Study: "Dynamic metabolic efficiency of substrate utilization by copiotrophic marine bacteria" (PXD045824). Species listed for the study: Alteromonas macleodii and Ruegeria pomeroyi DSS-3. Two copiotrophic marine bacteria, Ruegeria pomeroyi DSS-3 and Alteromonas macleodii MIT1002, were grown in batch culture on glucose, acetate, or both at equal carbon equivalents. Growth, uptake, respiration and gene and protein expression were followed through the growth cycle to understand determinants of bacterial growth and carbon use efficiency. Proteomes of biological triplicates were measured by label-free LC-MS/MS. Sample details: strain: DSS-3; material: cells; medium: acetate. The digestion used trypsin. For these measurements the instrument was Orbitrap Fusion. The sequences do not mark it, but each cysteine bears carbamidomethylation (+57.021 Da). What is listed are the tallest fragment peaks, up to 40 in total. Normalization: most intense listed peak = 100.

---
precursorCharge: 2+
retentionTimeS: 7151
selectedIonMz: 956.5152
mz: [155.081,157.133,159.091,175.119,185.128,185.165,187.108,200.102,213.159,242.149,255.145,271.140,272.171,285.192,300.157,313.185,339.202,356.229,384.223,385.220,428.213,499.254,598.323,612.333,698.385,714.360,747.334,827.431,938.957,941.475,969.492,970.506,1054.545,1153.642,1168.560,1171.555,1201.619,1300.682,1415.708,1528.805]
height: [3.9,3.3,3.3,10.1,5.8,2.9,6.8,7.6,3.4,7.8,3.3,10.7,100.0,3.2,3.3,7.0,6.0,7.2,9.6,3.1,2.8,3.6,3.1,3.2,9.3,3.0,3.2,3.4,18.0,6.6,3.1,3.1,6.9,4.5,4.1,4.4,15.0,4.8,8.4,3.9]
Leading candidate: IAGAALDVFLNEPTIDPR
Posterior probability: 99%
Modifications: none | Formula: C86H138N22O27 | Calculated mass: 1911.0102 Da | Intensity explained: 75% | Bonds covered: 13 of 17 | Protein: D-isomer specific 2-hydroxyacid dehydrogenase family protein (SPO2422, Q5LQR6) | Residues: 248-265 | Measured neutral mass: 1911.016 Da | Residues the ladder does not order: I1-A2, P13-D16
Fragment matches:
175.119 y1
272.171 y2
698.385 y6
827.431 y7
941.475 y8
1054.545 y9
1201.619 y10
1300.682 y11
1415.708 y12
1528.805 y13
185.128 b2
242.149 b3
313.185 b4
384.223 b5
612.333 b7
255.145 y2-NH3
157.133 a2
285.192 a4
356.229 a5
200.102 int AGA
271.140 int AGAA
300.157 int ALD